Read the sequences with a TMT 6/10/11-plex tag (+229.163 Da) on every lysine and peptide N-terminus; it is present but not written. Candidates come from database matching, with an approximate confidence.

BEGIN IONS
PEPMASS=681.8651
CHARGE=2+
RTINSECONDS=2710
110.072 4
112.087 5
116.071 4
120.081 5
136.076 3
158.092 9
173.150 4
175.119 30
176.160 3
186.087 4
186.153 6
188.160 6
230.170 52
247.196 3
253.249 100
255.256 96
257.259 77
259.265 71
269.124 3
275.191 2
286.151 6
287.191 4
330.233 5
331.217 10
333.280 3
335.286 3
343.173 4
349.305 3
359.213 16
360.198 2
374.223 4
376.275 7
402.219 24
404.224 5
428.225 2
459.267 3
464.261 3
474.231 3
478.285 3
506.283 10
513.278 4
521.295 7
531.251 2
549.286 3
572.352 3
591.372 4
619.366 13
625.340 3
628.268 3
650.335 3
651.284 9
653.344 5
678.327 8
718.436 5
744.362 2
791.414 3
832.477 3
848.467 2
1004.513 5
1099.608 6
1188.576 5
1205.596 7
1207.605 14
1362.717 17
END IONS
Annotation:
y1: 175.119
y4: 474.231
y5: 531.251
y7: 744.362
y9: 1004.513
b1: 359.213
b2: 506.283
b3: 619.366
b4: 718.436
b5: 832.477
y1-17: 158.092
y6-17: 628.268
a1: 331.217
a2: 478.285
a3: 591.372
parent: 1362.717
imm(R-17): 112.087
imm(F): 120.081
whole tag: 230.170
Suggested sequence: EFLVNGPSDR (confidence 0.99)
Modified residues: only the fixed ones | Formula: C57[13C]4H96N15[15N]O19 | Theoretical neutral mass: 1361.7142 Da | Mass error: +1.0 ppm | Intensity explained: 26% | Bonds covered: 7 of 9 | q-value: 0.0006 | From protein: 4-hydroxy-tetrahydrodipicolinate reductase (KIW84_042735, A0A9D4XFA7) | Position in protein: 117-126 | Species: Pisum sativum | Measured neutral mass: 1361.716 Da

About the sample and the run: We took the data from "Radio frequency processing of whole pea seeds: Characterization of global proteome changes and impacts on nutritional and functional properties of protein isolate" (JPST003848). Organism(s): Lathyrus oleraceus subsp. oleraceus. Sample conditions: material: seed protein isolate. Cleavage enzyme: trypsin. Spectra were acquired on Q Exactive.